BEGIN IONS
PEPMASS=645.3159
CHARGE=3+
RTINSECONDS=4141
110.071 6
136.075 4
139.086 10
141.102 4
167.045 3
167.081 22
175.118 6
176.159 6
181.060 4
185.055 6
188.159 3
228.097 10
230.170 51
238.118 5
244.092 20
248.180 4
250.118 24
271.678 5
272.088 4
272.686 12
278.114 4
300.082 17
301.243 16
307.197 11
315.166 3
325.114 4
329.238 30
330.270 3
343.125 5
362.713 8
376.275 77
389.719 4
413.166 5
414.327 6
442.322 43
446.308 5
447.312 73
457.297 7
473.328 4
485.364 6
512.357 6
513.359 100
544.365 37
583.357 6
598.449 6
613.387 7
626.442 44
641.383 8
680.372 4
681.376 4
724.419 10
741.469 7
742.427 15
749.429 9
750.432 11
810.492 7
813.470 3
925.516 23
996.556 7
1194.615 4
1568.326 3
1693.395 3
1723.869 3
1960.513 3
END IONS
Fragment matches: 376.275 = y1 +K[TMT6plex], 447.312 = y2 +A, 544.365 = y3 +P, 272.686 = y3++, 329.238 = b1 +[TMT6plex]-V, 442.322 = b2 +I, 513.359 = b3 +A, 626.442 = b4 +I, 741.469 = b5 +D, 613.387 = y4-H3PO4, 307.197 = y4-H3PO4++, 742.427 = y5-H3PO4, 813.470 = y6-H3PO4, 810.492 = b6-H3PO4, 925.516 = b7-H3PO4, 996.556 = b8-H3PO4, 301.243 = a1, 414.327 = a2, 485.364 = a3, 598.449 = a4, 230.170 = cleaved tag
Assignment: [TMT6plex]-VIAIDS[Phospho]DAES[Phospho]PAK[TMT6plex], probability 99%
Explained intensity: 67% | Bonds covered: 8 of 12 | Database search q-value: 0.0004 | Protein match: Retinoblastoma-like protein 1 (RBL1, P28749)

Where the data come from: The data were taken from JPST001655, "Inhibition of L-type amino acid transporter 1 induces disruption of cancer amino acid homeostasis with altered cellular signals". The specimen is from Homo sapiens. The sample: material: biliary tract cancer cells; strain: KKU-055; time: 30 min; extract: Fe(III)-IMAC phosphopeptide enrichment. Digestion was done with trypsin. Note that the instrument was Q Exactive.